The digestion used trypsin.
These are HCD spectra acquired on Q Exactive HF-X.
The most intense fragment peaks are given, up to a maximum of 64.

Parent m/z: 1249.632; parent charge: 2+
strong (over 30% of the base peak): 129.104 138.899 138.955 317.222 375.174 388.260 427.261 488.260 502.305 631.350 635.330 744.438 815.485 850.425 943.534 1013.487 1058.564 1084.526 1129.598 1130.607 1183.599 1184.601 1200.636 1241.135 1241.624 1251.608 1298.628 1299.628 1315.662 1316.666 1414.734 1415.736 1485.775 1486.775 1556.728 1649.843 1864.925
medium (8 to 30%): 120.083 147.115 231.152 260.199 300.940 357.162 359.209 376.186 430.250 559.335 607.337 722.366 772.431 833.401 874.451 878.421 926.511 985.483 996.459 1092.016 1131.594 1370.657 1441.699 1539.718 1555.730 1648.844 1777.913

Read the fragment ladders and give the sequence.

The neutral mass calculated from the precursor m/z 1249.632 and charge 2+ is 2497.249 Da.

y series from the C-terminal end, starting value H2O + H+ (19.018):
y1 147.115: +128.097 = K
y2 260.199: +113.084 = L/I
y3 317.222: +57.023 = G
y4 388.260: +71.038 = A
y5 502.305: +114.045 = N
y6 631.350: +129.045 = E
y7 744.438: +113.088 = L/I
y9 943.534: +199.096 = a gap that may be A + Q (this step gives no order)
y10 1058.564: +115.030 = D
y11 1129.598: +71.034 = A
y12 1200.636: +71.038 = A
y13 1315.662: +115.026 = D
y14 1414.734: +99.072 = V
y15 1485.775: +71.041 = A
y16 1648.844: +163.069 = Y
MH+ exceeds the last y ion by 849.41, corresponding to an open gap

b ladder, read from the N-terminal end, beginning with a proton (1.007):
b(n) 375.174: +374.167 = an open gap
b(n) 488.260: +113.086 = L/I
b(n) 635.330: +147.070 = F
b(n) 722.366: +87.036 = S
b(n) 850.425: +128.059 = Q
b(n) 1013.487: +163.062 = Y
b(n) 1084.526: +71.039 = A
b(n) 1183.599: +99.073 = V
b(n) 1298.628: +115.029 = D
b(n) 1555.730: +257.102 = a gap that may be A + W, or E + Q (this step gives no order)

So far the sequence reads (374.167 Da)LFSQYAVDAAD(199.096 Da)LENAGLK, with masses in place of the unread parts. Any L could be I.

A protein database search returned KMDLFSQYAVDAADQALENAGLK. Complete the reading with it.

374.167: KMD, 374.162 by calculation
199.096: QA, 199.096 by calculation
The peptide's calculated mass is 2497.216 Da.

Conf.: very strong
Fragment matches: 120.083 (immonium F), 129.104 (y1-18), 147.115 (y1), 260.199 (y2), 317.222 (y3), 357.162 (b3-18), 375.174 (b3), 388.260 (y4), 488.260 (b4), 502.305 (y5), 607.337 (a5), 631.350 (y6), 635.330 (b5), 722.366 (b6), 744.438 (y7), 833.401 (b7-17), 850.425 (b7), 926.511 (y9-17), 943.534 (y9), 996.459 (b8-17), 1013.487 (b8), 1058.564 (y10), 1084.526 (b9), 1129.598 (y11), 1130.607 (y11 13C), 1183.599 (b10), 1184.601 (b10 13C), 1200.636 (y12), 1298.628 (b11), 1299.628 (b11 13C), 1315.662 (y13), 1316.666 (y13 13C), 1414.734 (y14), 1415.736 (y14 13C), 1485.775 (y15), 1486.775 (y15 13C), 1555.730 (b14), 1556.728 (b14 13C), 1648.844 (y16), 1649.843 (y16 13C)